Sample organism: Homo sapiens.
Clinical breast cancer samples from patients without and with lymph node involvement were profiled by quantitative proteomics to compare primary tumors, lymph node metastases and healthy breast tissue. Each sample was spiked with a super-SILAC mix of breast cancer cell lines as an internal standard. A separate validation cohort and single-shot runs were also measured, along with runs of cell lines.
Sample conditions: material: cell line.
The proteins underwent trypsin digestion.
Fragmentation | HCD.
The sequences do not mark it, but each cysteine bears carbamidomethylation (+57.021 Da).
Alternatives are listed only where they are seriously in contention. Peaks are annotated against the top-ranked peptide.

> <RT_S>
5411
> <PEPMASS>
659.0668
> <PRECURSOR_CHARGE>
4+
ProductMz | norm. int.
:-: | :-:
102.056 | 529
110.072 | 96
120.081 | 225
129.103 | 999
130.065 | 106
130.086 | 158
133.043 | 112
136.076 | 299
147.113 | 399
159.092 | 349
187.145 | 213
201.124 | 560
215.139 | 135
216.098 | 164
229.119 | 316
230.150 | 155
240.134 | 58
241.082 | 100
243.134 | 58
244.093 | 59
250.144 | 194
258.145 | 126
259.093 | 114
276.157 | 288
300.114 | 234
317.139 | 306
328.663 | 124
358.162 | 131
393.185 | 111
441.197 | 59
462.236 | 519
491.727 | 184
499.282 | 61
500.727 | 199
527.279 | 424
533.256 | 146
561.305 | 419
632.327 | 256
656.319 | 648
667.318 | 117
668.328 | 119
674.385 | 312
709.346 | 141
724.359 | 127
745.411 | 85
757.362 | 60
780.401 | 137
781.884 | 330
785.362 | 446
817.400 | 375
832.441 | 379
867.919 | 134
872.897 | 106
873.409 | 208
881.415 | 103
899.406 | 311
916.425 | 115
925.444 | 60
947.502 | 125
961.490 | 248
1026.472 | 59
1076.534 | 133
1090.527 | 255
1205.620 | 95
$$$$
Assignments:
| m/z | ion |
|---|---|
| 147.113 | y1 |
| 276.157 | y2 |
| 462.236 | y3 |
| 561.305 | y4 |
| 674.385 | y5 |
| 947.502 | y7 |
| 1076.534 | y8 |
| 724.359 | y11^2 |
| 781.884 | y12^2 |
| 817.400 | y13^2 |
| 867.919 | y14^2 |
| 317.139 | b2 |
| 527.279 | b4 |
| 656.319 | b5 |
| 328.663 | b5^2 |
| 785.362 | b6 |
| 393.185 | b6^2 |
| 899.406 | b7 |
| 500.727 | b8^2 |
| 129.103 | y1-H2O |
| 130.086 | y1-NH3 |
| 258.145 | y2-H2O |
| 916.425 | y15-NH3^2 |
| 300.114 | b2-NH3 |
| 441.197 | b7-H2O^2 |
| 491.727 | b8-H2O^2 |
| 133.043 | a1 |
| 499.282 | a4 |
| 757.362 | a6 |
| 215.139 | internal-LE-CO |
| 216.098 | internal-NT |
| 241.082 | internal-EE-H2O |
| 243.134 | internal-LE |
| 244.093 | internal-EN |
| 259.093 | internal-EE |
| 102.056 | immonium E |
| 159.092 | immonium W |
Candidate: CRPLEENTADNEKECIIVWEK (firm)
Modified residues: only the fixed ones
Precursor error: +4.5 ppm
Intensity explained: 66%
Bond coverage: 15 of 20
Protein match: E3 SUMO-protein ligase RanBP2 (RANBP2, P49792)
Protein positions: 2696-2716